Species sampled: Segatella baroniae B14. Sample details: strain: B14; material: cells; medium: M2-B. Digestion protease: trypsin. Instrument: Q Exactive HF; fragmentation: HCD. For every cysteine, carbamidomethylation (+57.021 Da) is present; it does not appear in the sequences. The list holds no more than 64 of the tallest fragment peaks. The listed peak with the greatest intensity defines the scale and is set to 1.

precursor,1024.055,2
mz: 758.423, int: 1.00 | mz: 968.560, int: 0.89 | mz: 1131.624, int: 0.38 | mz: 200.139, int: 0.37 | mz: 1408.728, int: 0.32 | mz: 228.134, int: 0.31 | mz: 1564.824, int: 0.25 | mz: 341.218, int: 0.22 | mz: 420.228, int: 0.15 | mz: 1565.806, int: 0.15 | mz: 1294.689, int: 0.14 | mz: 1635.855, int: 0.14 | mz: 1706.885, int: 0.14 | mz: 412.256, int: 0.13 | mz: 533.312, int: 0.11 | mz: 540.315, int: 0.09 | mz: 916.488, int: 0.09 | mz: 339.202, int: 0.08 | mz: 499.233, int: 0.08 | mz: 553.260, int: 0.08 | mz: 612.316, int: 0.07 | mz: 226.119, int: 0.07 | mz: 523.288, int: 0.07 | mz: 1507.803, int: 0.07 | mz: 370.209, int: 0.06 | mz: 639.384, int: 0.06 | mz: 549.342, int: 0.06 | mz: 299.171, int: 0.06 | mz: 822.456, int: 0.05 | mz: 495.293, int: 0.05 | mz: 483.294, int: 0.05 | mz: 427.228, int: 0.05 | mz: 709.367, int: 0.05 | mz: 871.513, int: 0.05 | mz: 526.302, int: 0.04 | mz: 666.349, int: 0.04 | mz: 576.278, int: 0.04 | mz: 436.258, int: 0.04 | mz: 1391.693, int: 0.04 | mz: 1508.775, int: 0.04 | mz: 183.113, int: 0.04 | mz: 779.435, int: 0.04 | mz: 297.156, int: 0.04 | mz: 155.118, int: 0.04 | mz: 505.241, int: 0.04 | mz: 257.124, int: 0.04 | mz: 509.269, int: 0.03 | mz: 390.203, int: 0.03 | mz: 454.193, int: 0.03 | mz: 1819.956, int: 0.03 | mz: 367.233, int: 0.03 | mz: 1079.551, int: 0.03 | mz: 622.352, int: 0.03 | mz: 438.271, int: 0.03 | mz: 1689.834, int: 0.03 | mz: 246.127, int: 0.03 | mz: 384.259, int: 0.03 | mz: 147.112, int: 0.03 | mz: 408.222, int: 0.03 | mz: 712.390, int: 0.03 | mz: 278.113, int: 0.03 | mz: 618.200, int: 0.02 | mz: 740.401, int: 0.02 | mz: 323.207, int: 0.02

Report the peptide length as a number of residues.
Length: 18 residues.

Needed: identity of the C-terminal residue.
K = lysine.

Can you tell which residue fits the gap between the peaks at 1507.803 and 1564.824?
That is a gap of 57.021, so it matches glycine (G) (residue mass 57.021).

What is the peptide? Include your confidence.
NIIAAGVNYYPLPQICIK (confidence 0.99)

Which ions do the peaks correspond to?
147.112  y1
420.228  y3
533.312  y4
758.423  y6
871.513  y7
968.560  y8
1131.624  y9
1294.689  y10
1408.728  y11
1507.803  y12
1564.824  y13
1635.855  y14
1706.885  y15
228.134  b2
341.218  b3
412.256  b4
483.294  b5
540.315  b6
639.384  b7
916.488  b9
1079.551  b10
1391.693  y11-NH3
323.207  b3-H2O
523.288  b6-NH3
622.352  b7-NH3
200.139  a2
384.259  a4
226.119  int(PQ)
278.113  int(NY)
299.171  int(AAGV)
339.202  int(LPQ)
436.258  int(PLPQ)
499.233  int(PQIC)
549.342  int(PLPQI)
612.316  int(PQICI)
709.367  int(PLPQIC)

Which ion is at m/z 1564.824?
m/z 1564.824 is due to y13, that is, the last 13 residues (GVNYYPLPQICIK), charge 1+.

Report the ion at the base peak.
m/z 758.423 = y6; the last 6 residues (PQICIK), charge 1+.

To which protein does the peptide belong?
Uncharacterized protein (PBR_0667, D8DZR0), residues 389 to 406.